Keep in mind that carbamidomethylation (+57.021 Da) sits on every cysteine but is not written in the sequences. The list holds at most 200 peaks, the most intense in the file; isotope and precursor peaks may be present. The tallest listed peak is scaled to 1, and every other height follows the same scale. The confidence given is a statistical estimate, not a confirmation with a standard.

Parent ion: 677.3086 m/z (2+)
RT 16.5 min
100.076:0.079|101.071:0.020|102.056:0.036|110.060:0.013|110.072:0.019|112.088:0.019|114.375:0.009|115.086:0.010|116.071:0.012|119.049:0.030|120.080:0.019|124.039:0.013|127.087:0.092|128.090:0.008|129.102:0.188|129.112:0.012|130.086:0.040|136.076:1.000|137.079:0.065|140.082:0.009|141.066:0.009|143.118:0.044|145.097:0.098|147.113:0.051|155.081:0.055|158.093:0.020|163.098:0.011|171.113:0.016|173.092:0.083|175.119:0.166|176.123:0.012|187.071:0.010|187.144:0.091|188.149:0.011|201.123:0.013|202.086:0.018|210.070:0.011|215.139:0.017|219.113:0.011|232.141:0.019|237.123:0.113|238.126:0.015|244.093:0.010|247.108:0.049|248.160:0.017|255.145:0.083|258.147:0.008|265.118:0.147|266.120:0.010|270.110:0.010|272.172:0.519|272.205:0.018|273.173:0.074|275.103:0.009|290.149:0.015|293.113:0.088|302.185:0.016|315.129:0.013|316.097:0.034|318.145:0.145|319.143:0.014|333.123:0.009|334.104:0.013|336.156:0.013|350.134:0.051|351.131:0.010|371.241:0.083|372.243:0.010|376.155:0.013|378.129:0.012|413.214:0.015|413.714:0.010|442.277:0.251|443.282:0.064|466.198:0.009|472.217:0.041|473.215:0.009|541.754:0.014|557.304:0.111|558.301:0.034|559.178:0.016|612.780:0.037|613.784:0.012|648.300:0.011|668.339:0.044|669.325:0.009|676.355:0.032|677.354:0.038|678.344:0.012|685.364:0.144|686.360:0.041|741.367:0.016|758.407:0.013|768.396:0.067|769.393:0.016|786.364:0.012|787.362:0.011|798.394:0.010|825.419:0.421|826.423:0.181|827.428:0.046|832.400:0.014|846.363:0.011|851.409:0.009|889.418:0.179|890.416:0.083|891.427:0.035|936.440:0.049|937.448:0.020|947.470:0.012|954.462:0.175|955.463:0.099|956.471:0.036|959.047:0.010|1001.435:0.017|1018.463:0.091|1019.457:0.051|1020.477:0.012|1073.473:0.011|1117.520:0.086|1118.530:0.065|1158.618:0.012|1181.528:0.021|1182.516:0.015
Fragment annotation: 101.071 = imm Q, 102.056 = imm E, 112.088 = imm R-NH3, 129.112 = imm R, 136.076 = imm Y, 137.079 = imm Y M+1, 143.118 = int. AV-CO, 145.097 = a2, 155.081 = b2-H2O, 158.093 = y1-NH3, 171.113 = int. AV, 173.092 = b2, 175.119 = y1, 176.123 = y1 M+1, 187.071 = int. EG, 237.123 = int. TY-CO, 238.126 = int. TY-CO M+1, 244.093 = int. QD, 247.108 = int. TY-H2O, 255.145 = y2-NH3, 265.118 = int. TY, 266.120 = int. TY M+1, 272.172 = y2, 273.173 = y2 M+1, 275.103 = int. YE-H2O, 293.113 = int. YE, 315.129 = int. QDA, 316.097 = int. EGM[+15.9949]-H2O, 318.145 = b3-H2O, 333.123 = int. GM[+15.9949]Q, 334.104 = int. EGM[+15.9949], 336.156 = b3, 350.134 = int. YEG, 371.241 = y3, 372.243 = y3 M+1, 442.277 = y4, 443.282 = y4 M+1, 557.304 = y5, 668.339 = y6-NH3, 685.364 = y6, 768.396 = y7-CH4SO, 769.393 = y7-CH4SO M+1, 825.419 = y8-CH4SO, 826.423 = y8-CH4SO M+1, 827.428 = y8-CH4SO M+2, 832.400 = y7, 889.418 = y8, 890.416 = y8 M+1, 891.427 = y8 M+2, 954.462 = y9-CH4SO, 955.463 = y9-CH4SO M+1, 956.471 = y9-CH4SO M+2, 1001.435 = y9-NH3, 1018.463 = y9, 1181.528 = y10
Hits:
#1 ATYEGM[+15.9949]QDAVPR [99%]
Modified residues: oxidation on M6; Molecular formula: C56H88N16O21S; Theoretical neutral mass: 1352.6031 Da; Precursor error: -0.3 ppm; Bonds covered: 10 of 11; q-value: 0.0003; Protein: Carboxypeptidase (PTTT1_LOCUS52759, A0A8J9SG90); Species: Phaeodactylum tricornutum; Observed mass: 1352.603 Da

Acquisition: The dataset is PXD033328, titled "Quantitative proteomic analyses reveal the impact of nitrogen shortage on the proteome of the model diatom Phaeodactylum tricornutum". organism=Phaeodactylum tricornutum. Digestion enzyme: trypsin. Tandem mass spectra were obtained on Q Exactive HF by means of HCD fragmentation.